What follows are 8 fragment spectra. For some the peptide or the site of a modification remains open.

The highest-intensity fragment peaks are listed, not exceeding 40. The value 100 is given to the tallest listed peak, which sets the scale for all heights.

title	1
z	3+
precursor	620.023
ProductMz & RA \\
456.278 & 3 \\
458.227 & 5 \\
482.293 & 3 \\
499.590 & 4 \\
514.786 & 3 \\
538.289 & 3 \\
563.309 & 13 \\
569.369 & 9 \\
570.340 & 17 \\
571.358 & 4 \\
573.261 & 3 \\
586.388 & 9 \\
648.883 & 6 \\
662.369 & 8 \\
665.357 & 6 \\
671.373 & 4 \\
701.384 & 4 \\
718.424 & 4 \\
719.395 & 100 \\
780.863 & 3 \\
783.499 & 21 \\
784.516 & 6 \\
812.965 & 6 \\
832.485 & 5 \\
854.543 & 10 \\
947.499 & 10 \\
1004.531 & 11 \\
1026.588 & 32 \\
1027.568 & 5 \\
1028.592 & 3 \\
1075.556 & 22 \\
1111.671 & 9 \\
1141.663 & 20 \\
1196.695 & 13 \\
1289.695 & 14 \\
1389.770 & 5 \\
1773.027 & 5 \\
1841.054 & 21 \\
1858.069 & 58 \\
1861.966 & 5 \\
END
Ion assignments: 563.309 (y5), 662.369 (y6), 719.395 (y7), 832.485 (y8), 947.499 (y9), 1004.531 (y10), 1075.556 (y11), 538.289 (y11++), 1289.695 (y12), 569.369 (b5), 783.499 (b6), 854.543 (b7), 456.278 (b8++), 1026.588 (b9), 570.340 (b10++), 1196.695 (b11), 812.965 (b15++), 701.384 (y7-H2O), 1858.069 (precursor), 458.227 (int. K(+86.04)AGD)
Sequence: KIEVVK(+86.04)AGDLGVDLTSK
Estimated confidence: good

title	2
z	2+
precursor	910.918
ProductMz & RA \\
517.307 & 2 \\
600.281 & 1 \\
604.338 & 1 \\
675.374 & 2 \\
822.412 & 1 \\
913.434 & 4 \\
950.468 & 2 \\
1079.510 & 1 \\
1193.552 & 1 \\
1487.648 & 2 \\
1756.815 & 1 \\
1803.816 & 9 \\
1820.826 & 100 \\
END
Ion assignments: 517.307 (y3), 604.338 (y4), 675.374 (y5), 822.412 (y6), 950.468 (y7), 1079.510 (y8), 1193.552 (y9), 1487.648 (y11), 1820.826 (precursor)
Sequence: FSVMYNEQM(+15.99)ASQK(+86.04)R
Estimated confidence: tentative

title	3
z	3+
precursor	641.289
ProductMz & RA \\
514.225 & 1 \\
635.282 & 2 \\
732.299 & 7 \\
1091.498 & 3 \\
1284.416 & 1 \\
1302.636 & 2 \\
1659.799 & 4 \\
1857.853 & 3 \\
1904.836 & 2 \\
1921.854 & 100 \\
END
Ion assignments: 514.225 (y4), 732.299 (y6), 1302.636 (y10), 1659.799 (y13), 1091.498 (b8), 635.282 (precursor-H2O+++), 1921.854 (precursor)
Sequence: DM(+15.99)DELKK(+86.04)EVSMDDHK
Estimated confidence: speculative
Lower-ranked matches: DM(+15.99)DELK(+86.04)KEVSMDDHK - speculative

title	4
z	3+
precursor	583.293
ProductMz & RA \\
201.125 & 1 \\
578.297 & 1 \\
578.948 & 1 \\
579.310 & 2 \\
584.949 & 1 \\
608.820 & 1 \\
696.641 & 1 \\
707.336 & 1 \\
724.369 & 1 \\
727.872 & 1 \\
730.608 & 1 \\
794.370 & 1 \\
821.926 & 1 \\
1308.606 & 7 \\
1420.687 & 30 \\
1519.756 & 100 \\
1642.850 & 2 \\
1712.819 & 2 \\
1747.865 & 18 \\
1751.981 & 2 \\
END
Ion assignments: 707.336 (y5), 794.370 (y6), 1420.687 (y11), 1519.756 (y12), 727.872 (b12-H2O++), 201.125 (a2), 1747.865 (precursor)
Sequence: DIVLRPEMSK(+58.01)NMEK
Estimated confidence: speculative

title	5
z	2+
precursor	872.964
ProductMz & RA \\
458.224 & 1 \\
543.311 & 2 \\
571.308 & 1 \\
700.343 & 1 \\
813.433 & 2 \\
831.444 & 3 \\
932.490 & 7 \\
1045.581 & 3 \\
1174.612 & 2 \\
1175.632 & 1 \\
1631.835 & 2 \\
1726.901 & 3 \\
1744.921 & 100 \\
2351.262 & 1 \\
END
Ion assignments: 831.444 (y6), 932.490 (y7), 1045.581 (y8), 1174.612 (y9), 1631.835 (y13), 458.224 (b4), 571.308 (b5), 700.343 (b6), 813.433 (b7), 543.311 (a5), 1744.921 (precursor)
Sequence: IQDTIEITGTFK(+86.04)HR
Estimated confidence: tentative

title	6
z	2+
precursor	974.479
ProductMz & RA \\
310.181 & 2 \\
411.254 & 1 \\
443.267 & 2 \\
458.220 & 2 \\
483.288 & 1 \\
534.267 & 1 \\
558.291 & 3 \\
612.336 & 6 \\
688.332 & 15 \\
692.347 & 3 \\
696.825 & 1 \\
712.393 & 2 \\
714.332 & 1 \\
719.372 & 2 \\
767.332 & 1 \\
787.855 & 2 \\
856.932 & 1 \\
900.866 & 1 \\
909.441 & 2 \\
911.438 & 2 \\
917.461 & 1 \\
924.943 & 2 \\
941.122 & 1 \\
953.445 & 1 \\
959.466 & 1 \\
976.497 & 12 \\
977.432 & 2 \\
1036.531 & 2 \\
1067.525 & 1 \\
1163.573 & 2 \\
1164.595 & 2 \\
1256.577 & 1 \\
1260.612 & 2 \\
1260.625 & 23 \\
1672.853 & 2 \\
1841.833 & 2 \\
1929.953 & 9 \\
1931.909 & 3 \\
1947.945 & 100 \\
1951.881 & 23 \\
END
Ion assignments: 310.181 (y2), 1163.573 (y11), 1260.625 (y12), 924.943 (y16++), 688.332 (b5), 1036.531 (b9), 1256.577 (b11), 696.825 (b13-H2O++), 1947.945 (precursor)
Sequence: VK(+86.04)QDMPPPGGYGPIDYK
Estimated confidence: speculative

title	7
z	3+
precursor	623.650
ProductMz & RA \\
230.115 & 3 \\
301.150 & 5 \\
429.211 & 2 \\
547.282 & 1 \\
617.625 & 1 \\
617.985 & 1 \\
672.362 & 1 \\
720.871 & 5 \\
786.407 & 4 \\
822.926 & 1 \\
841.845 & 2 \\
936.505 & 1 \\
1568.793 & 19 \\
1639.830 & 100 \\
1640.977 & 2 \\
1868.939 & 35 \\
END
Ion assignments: 230.115 (y2), 301.150 (y3), 429.211 (y4), 720.871 (b12++), 1568.793 (b13), 1639.830 (b14), 1868.939 (precursor)
Sequence: K(+86.04)PVKDFASC(+57.02)HLAQAPN
Estimated confidence: speculative
Lower-ranked matches: KPVK(+86.04)DFASC(+57.02)HLAQAPN - speculative

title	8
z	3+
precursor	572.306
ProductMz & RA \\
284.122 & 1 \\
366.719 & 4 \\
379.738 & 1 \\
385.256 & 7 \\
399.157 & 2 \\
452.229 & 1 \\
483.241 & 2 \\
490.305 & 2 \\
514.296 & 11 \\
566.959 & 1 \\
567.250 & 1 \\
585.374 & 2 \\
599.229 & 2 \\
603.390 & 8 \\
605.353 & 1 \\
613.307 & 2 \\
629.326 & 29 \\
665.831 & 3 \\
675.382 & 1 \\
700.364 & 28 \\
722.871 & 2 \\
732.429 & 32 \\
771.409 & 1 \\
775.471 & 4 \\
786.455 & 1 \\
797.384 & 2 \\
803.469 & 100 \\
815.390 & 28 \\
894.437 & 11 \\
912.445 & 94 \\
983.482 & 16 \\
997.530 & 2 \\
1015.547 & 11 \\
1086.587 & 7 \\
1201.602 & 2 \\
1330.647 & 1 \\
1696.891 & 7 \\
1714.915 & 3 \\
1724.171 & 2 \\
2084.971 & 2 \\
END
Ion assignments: 385.256 (y3), 514.296 (y4), 629.326 (y5), 700.364 (y6), 815.390 (y7), 912.445 (y8), 983.482 (y9), 613.307 (y11++), 490.305 (b3), 603.390 (b4), 732.429 (b5), 366.719 (b5++), 803.469 (b6), 1015.547 (b8), 1086.587 (b9), 1201.602 (b10), 1330.647 (b11), 665.831 (b11++), 797.384 (y7-H2O), 894.437 (y8-H2O), 483.241 (y9-H2O++), 585.374 (b4-H2O), 997.530 (b8-H2O), 775.471 (a6), 1714.915 (precursor)
Sequence: KFK(+86.04)LEAPDADELPR
Estimated confidence: fair
Lower-ranked matches: K(+86.04)FKLEAPDADELPR - speculative

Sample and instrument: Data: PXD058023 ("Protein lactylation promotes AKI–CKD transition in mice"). Origin (species): Mus musculus. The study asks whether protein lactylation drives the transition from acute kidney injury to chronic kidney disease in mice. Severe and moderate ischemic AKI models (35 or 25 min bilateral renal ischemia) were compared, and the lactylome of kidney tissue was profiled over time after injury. The peptides result from digestion with trypsin. The spectra were recorded on timsTOF Pro. Note that fragments of known charge are reported as if singly charged.